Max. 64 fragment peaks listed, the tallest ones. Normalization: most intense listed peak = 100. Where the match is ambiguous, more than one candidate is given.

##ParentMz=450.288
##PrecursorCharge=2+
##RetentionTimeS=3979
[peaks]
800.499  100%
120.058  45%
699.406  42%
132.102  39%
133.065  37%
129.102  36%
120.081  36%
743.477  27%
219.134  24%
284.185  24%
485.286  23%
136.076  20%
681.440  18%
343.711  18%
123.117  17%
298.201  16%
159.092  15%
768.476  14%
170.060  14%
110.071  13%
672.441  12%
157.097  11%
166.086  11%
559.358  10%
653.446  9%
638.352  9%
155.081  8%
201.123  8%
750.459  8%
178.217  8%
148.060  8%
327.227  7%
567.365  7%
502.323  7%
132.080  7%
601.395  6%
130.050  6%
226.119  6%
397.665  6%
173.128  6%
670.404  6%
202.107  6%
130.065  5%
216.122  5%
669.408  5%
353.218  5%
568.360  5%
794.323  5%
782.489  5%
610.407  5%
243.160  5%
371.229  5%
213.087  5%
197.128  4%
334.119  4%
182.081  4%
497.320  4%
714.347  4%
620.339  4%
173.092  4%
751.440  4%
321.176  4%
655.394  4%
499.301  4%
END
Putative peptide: VGALRALSL, probability 0.99
Mods: none | Molecular formula: C40H74N12O11 | Share of listed intensity explained: 39% | Backbone bonds with an ion: 8 of 8 | Protein: RNA polymerase II-associated protein 1 (RPAP1, Q9BWH6) | Organism: Homo sapiens | Order not fixed by the main ion series: none
Peak labels:
800.50  y8+
132.10  y1+
129.10  a2+
743.48  y7+
219.13  y2+
681.44  b7+
768.48  b8+
672.44  y6+
157.10  b2+
559.36  y5+
653.45  a7+
201.12  y2-H2O+
750.46  b8-H2O+
568.36  b6+
782.49  y8-H2O+
497.32  b5+
751.44  b8-NH3+

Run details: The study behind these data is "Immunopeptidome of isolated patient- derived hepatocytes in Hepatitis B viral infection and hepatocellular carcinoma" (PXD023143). This sample is of Homo sapiens origin. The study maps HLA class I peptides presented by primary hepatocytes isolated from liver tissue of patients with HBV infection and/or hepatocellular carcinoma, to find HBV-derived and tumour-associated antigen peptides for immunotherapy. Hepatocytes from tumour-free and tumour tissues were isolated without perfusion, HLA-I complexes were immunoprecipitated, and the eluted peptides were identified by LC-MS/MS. Sample conditions: extract: HLA-I bound peptides (immunoprecipitation). Peptides analyzed as is, no protease digest. The peptide ions were fragmented by HCD; the mass spectrometer was Orbitrap Fusion Lumos.